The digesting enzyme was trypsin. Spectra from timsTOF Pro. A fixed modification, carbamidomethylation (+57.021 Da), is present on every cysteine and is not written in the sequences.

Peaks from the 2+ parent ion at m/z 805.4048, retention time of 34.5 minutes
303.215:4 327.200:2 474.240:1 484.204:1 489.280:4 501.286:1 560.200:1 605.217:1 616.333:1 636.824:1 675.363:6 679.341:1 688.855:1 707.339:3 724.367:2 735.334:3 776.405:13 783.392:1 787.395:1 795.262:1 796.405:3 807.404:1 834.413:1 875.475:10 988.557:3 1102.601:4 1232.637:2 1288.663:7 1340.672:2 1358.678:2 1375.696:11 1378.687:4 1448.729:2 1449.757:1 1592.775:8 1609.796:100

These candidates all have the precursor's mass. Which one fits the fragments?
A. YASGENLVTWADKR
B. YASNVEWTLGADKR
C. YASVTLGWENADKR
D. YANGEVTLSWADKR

Answer A: YASGENLVTWADKR. The b and y ions that match come to 12 for A, 4 for B, 4 for C and 6 for D.

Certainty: near certain
Peak labels: 1609.796 is precursor | 776.405 is y6 | 1375.696 is y12 | 875.475 is y7 | 1288.663 is y11 | 675.363 is y5 | 489.280 is y4 | 303.215 is y2 | 1102.601 is y9 | 988.557 is y8 | 707.339 is a7 | 796.405 is precursor-H2O++ | 735.334 is b7 | 1358.678 is y12-NH3 | 605.217 is b6-NH3 | 834.413 is b8 | 679.341 is y12-H2O++ | 616.333 is y10++